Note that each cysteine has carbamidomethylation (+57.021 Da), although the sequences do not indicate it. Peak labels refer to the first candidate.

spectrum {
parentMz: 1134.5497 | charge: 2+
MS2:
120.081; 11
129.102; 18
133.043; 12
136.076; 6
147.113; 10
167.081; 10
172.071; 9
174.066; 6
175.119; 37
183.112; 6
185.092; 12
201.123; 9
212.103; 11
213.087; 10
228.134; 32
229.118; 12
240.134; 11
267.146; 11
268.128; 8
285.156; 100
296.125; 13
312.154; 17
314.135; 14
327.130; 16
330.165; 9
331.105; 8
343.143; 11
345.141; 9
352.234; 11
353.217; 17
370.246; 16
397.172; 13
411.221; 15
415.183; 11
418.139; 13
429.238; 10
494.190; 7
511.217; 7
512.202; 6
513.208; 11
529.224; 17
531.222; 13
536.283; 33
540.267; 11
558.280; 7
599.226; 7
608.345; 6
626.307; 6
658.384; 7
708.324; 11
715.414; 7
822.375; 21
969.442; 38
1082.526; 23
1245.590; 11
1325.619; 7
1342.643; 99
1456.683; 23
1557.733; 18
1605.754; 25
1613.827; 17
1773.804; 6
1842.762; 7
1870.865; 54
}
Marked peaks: y1 +R 175.12, y4 +FVD 536.28, y7 +NGD 822.38, y8 +F 969.44, y9 +L 1082.53, y10 +Y 1245.59, y11 +P 1342.64, y12 +N 1456.68, y13 +T 1557.73, y15 +SE 1773.80, y16 +P 1870.87, b2 +LN 228.13, b3 +G 285.16, y11-17 1325.62, b3-18 267.15, b3-17 268.13, internal-PS-18 167.08, internal-NG 172.07, internal-PS 185.09, internal-NP 212.10, internal-PSE-18 296.13, internal-PSE 314.14, internal-ETN-18 327.13, internal-ETN 345.14, internal-PSET 415.18, internal-PSETN 529.22, imm(F) 120.08, imm(Y) 136.08
Match: LNGLPSETNPYLFNGDFVDR
Conf.: 0.99
Competing matches: none in contention
Calculated monoisotopic mass: 2267.0859 Da | Share of listed intensity explained: 63% | Bond coverage: 13 of 19 | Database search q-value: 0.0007

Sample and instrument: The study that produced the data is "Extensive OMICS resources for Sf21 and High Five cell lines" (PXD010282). The study covers Spodoptera frugiperda and Trichoplusia ni. Recorded for this sample: strain: Sf21; material: cells; extract: tryptic peptides, high pH reversed-phase prefractionated; method: MaxQuant Andromeda peak list, HCD FTMS. Protein cleavage by trypsin. These are deconvoluted peaks, so an ion of higher charge, the precursor included, can appear at its 1+ m/z.